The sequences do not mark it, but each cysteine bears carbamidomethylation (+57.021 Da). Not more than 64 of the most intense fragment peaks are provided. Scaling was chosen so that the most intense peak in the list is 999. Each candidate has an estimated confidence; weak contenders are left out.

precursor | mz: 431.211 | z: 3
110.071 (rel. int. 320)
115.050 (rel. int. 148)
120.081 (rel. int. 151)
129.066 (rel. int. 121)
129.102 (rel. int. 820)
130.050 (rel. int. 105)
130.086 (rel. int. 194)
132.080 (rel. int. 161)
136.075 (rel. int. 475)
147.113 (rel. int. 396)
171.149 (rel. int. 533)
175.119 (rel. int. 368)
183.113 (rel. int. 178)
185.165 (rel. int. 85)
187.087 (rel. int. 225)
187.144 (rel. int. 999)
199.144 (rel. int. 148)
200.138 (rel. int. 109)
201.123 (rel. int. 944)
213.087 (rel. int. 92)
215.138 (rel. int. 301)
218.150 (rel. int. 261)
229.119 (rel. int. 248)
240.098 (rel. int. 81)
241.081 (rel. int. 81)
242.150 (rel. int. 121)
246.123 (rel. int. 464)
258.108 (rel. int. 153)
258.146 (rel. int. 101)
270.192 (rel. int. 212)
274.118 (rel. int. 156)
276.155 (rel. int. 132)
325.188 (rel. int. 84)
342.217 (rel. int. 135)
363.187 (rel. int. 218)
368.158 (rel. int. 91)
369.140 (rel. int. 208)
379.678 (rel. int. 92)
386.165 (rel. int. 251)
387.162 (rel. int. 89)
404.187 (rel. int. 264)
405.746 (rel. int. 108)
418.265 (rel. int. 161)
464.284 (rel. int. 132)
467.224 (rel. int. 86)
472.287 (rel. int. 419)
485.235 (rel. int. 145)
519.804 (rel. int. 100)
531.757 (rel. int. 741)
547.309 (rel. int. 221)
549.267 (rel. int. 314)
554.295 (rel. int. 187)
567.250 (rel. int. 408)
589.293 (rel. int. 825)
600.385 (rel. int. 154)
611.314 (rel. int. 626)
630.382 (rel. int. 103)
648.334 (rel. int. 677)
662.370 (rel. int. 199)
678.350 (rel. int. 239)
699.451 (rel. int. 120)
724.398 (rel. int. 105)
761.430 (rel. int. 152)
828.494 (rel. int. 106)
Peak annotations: 129.102 [y1-H2O], 130.086 [y1-NH3], 147.113 [y1], 200.138 [y2-H2O], 201.123 [y2-NH3], 218.150 [y2], 240.098 [b2-H2O], 241.081 [b2-NH3], 258.108 [b2], 368.158 [b3-H2O], 369.140 [b3-NH3], 386.165 [b3], 418.265 [y4], 467.224 [b4-H2O], 485.235 [b4], 547.309 [y5], 678.350 [y6]
Peptide: QEQVEMESLAK
ID confidence: 99%
Modified residues: none
Taxon: Mus musculus
Measured neutral mass: 1290.611 Da
Residues the ladder does not order: Q1-E2, S8-L9

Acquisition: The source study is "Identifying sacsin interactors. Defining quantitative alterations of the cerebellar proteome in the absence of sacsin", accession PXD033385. Species listed for the study: Homo sapiens and Mus musculus. Sample details: strain: C57BL/6; material: cerebellum; genotype: wild type; extract: whole tissue lysate (8 M urea); method: Orbitrap Exploris 480. The digestion used trypsin. Fragmentation was carried out by HCD.